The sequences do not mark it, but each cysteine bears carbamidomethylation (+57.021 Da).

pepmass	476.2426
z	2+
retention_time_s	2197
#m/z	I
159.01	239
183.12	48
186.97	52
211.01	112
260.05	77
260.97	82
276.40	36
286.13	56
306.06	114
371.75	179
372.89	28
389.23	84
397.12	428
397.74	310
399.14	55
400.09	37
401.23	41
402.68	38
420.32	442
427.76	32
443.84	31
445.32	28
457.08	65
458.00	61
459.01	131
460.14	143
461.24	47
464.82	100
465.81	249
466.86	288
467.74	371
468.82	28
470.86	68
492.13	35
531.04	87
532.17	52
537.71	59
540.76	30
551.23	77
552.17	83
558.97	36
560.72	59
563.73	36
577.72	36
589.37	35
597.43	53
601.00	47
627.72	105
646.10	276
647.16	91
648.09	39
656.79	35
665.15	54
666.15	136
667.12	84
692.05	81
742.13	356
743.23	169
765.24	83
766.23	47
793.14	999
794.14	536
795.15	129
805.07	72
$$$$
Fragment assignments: b2 (159.01), y2 (260.05), b3 (306.06), y3 (389.23), y7++ (397.12), y4 (460.14), y4 isotope (461.24), b5 (492.13), y5 (531.04), y6 (646.10), y6 isotope (647.16), b7 (692.05), y7 (793.14), y7 isotope (794.14)
Candidates, best first: {"SAFDAAELK": 0.99}
Modifications: none
Elemental formula: C42H66N10O15
Error: -0.3 ppm
Order taken from the database: S1-A2, L8-K9

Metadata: The protease here was trypsin. How were the ions fragmented? By CID. Fragments were measured at unit resolution, so match them within 0.5 m/z.